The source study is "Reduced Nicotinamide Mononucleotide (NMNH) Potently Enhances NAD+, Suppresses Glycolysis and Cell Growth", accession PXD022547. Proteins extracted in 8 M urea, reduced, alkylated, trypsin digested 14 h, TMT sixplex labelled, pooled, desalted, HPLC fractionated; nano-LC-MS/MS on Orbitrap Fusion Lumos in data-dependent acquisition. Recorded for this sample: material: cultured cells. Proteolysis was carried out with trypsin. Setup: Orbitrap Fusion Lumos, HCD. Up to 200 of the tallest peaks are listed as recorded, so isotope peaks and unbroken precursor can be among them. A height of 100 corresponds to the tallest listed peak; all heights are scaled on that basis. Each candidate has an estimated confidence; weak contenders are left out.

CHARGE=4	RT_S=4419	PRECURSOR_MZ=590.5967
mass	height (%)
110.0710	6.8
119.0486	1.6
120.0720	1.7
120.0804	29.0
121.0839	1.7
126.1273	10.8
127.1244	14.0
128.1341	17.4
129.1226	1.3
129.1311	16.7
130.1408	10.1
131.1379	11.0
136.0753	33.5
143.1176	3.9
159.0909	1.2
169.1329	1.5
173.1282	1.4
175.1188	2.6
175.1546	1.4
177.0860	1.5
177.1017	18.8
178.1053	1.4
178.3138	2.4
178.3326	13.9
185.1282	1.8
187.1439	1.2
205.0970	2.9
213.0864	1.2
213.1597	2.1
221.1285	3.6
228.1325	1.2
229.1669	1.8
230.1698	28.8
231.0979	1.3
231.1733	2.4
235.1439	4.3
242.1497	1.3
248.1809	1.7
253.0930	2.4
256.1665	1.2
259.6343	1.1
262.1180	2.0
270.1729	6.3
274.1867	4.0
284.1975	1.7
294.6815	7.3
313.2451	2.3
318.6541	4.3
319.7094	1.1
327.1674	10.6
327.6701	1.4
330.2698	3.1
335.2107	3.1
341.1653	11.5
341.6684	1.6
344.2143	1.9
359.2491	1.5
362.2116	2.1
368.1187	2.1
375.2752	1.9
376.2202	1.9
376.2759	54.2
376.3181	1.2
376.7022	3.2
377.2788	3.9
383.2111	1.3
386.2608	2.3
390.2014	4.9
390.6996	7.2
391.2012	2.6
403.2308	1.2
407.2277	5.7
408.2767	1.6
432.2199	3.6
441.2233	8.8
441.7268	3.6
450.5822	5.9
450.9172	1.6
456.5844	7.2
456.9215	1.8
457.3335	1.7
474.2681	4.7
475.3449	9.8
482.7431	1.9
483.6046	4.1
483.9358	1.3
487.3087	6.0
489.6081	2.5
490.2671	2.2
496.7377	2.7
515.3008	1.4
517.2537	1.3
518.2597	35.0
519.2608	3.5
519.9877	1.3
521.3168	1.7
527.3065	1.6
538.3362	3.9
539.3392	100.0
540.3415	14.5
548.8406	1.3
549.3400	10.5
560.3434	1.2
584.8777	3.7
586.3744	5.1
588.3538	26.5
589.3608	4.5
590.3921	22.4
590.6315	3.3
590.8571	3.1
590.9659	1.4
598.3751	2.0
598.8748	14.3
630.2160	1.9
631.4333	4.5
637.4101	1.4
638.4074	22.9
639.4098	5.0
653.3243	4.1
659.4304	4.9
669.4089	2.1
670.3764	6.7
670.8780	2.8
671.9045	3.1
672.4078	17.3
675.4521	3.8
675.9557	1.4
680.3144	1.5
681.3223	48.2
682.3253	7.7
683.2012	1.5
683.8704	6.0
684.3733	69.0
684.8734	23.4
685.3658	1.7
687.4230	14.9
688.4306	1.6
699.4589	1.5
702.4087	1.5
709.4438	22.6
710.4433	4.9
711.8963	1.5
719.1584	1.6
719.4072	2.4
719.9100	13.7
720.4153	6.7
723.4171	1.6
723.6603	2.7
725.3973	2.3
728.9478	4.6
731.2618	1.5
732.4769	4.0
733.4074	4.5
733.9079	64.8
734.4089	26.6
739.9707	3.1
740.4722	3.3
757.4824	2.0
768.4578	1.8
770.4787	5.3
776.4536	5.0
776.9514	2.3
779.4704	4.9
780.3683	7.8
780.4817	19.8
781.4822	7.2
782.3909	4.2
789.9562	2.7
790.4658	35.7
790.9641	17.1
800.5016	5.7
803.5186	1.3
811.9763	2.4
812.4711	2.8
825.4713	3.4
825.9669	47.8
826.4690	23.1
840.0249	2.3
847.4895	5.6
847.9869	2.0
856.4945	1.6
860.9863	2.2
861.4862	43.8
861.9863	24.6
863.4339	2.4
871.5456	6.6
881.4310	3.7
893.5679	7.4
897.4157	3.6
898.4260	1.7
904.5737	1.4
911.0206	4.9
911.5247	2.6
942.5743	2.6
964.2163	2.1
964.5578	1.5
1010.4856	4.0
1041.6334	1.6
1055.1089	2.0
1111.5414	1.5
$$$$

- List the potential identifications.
  * (tmt)-C(cam)QYVTEK(tmt)VLAAVYK(tmt)	99%

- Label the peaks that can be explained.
  126.13 reporter, 127.12 reporter, 128.13 reporter, 129.13 reporter, 130.14 reporter, 131.14 reporter, 136.08 imm(Y), 185.13 LA internal, 213.09 TE-H2O internal, 213.16 VL internal, 230.17 cleaved tag, 231.10 TE internal, 231.17 cleaved tag isotope, 242.15 AAV internal, 256.17 LAA internal, 270.17 y2++, 284.20 VLA internal, 319.71 y3++, 359.25 y1-NH3, 376.28 y1, 377.28 y1 isotope, 390.20 b1, 391.20 b1 isotope, 457.33 K(tmt)V internal, 487.31 EK(tmt) internal, 490.27 a2, 518.26 b2, 519.26 b2 isotope, 539.34 y2, 540.34 y2 isotope, 586.37 EK(tmt)V internal, 588.35 TEK(tmt) internal, 589.36 TEK(tmt) internal isotope, 638.41 y3, 639.41 y3 isotope, 653.32 a3, 675.45 y8++, 675.96 y8++ isotope, 681.32 b3, 682.33 b3 isotope, 684.37 b7++, 684.87 b7++ isotope, 687.42 VTEK(tmt) internal, 688.43 VTEK(tmt) internal isotope, 699.46 EK(tmt)VL internal, 709.44 y4, 710.44 y4 isotope, 725.40 b8-NH3++, 733.91 b8++, 734.41 b8++ isotope, 739.97 y9++, 740.47 y9++ isotope, 780.48 y5, 781.48 y5 isotope, 825.97 b10++, 826.47 b10++ isotope, 840.02 y11++, 861.49 b11++, 861.99 b11++ isotope, 863.43 b5-H2O, 881.43 b5, 893.57 y6, 911.02 b12++, 911.52 b12++ isotope, 1010.49 b6

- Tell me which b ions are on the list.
  b1, b2, b3, b5, b6, b7, b8, b10, b11 and b12.

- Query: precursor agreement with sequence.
  The m/z should be 590.5970 in theory, so the error is -0.5 ppm.

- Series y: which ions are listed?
  y1, y2, y3, y4, y5, y6, y8, y9 and y11.